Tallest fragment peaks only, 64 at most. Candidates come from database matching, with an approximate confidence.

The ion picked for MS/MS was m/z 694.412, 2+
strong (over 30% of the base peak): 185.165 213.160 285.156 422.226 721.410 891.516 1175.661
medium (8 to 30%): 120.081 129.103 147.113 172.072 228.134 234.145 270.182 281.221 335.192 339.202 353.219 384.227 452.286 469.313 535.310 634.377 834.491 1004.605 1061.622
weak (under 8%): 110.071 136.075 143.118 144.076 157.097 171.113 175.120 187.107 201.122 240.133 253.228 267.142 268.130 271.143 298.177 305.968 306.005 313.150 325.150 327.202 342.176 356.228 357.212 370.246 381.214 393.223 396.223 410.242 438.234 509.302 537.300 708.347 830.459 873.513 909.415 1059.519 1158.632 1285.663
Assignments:
147.113: y1 +K
234.145: y2 +S
335.192: y3 +T
422.226: y4 +S
535.310: y5 +I
634.377: y6 +V
721.410: y7 +S
834.491: y8 +I
891.516: y9 +G
1004.605: y10 +L
1061.622: y11 +G
1175.661: y12 +N
213.160: b2 +VL
327.202: b3 +N
384.227: b4 +G
129.103: y1-H2O
873.513: y9-H2O
1158.632: y12-NH3
537.300: b6-NH3
185.165: a2
356.228: a4
143.118: GL-CO internal
144.076: NG-CO internal
171.113: GL internal
172.072: NG internal
187.107: SV internal
201.122: IS internal
228.134: LN internal
285.156: LNG internal
342.176: NGLG internal
357.212: GISV internal
Peptide matches:
1. VLNGLGISVISTSK - almost certain
Modifications: none
Elemental formula: C61H110N16O20
Intensity explained: 78%
Measured neutral mass: 1386.809 Da
Order not shown by the fragments: V1-L2

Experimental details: organism=Clostridioides difficile 630. Experimental condition: strain: 630; material: spores; extract: total spore proteins, urea 8 M. Protein digestion was performed with trypsin. Spectra were acquired by HCD fragmentation; the instrument was Q Exactive HF.